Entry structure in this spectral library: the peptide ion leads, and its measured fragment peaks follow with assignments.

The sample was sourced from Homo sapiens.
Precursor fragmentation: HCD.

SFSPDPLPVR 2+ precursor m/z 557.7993
110.071 2
116.071 1
120.081 11 imm. F
129.102 6
130.086 3
136.076 2
139.087 1
141.102 1
147.113 5
157.097 6 internal-SP-28
158.092 2 y1-17
159.092 3
162.091 2
167.081 2 internal-SP-18
169.133 3 internal-PV-28
175.119 10 y1
183.149 4 internal-PL-28
185.092 11 internal-SP
197.128 2 internal-PV
207.113 56 a2
211.144 3 internal-PL
213.087 15 internal-PD
235.108 20 b2
244.165 1
282.108 6 internal-SPD-18
288.203 1
291.192 2 y5^2
300.119 5 internal-SPD
304.129 1 b3-18
310.140 1 internal-PDP
322.140 3 b3
333.192 1
354.214 9 y3-17
355.176 1
371.240 20 y3
444.261 2
484.324 4 y4
514.325 1
564.350 2 y5-17
581.377 100 y5
696.404 8 y6
793.457 10 y7
880.490 8 y8
Reliability: confident, 99%

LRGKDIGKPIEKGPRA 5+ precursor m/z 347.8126
102.055 2 imm. E
112.087 1 imm. R-17
115.087 2
127.087 2 b2-17^2
129.102 100
139.087 2
141.102 4
169.097 3
172.108 10 y3^2
175.119 1
183.149 27 internal-PI-28
186.124 21 internal-GK
195.113 1
200.619 8 y4^2
201.123 20 internal-DI-28
205.647 2
211.144 10 internal-PI
215.139 3 internal-IE-28
225.639 2
228.158 3 b4^2
229.118 2 internal-DI
229.129 1 y2-17
240.134 7 internal-EK-18
242.124 1
243.134 2 internal-IE
246.156 6 y2
249.679 2
253.166 10 b2-17
254.161 2 internal-PR
256.153 2 y5-17^2
258.144 1 internal-EK
263.155 2
264.666 4 y5^2
266.161 4
270.192 5 b2
272.172 2
276.666 8 b5-18^2
284.164 1
285.671 16 b5^2
289.839 34 y8^3
314.182 4
320.182 7 y6-18^2
322.534 1 b9^3
325.197 2 y3-18
327.215 2 b3
328.216 13
329.191 5 y6^2
330.205 3
330.456 2
333.605 6
333.805 5
334.006 2
340.187 5 internal-PIE
341.965 1
342.224 9 internal-RGK
342.715 1
343.209 16 y3
344.240 6
344.408 7 precursor-17^5
344.608 6 precursor-17^5 isotope
344.708 2
344.808 3 precursor-17^5 2nd isotope
344.958 1
345.009 1 precursor-17^5 3rd isotope
350.897 7
351.545 4 y10^3
356.726 22
368.265 1
370.724 4 b7^2
378.229 2
379.237 2
385.729 10 y7^2
389.239 4 y11^3
393.912 2
398.737 4
400.230 31 y4
406.242 2
406.493 2
410.214 1
416.754 2
417.005 2
425.250 1 y8-18^2
427.582 2 y12^3
434.256 35 y8^2
435.273 3
455.308 6 b4
468.281 1 internal-KPIE
490.287 1
525.303 2 internal-PIEKG
526.814 8 y10^2
528.325 10 y5
552.325 2 b5-18
553.305 1 b5-17
570.335 12 b5
627.357 6
657.367 14 y6
683.420 2 b6
740.441 4 b7
770.451 4 y7
867.505 3 y8
Reliability: confident, 99%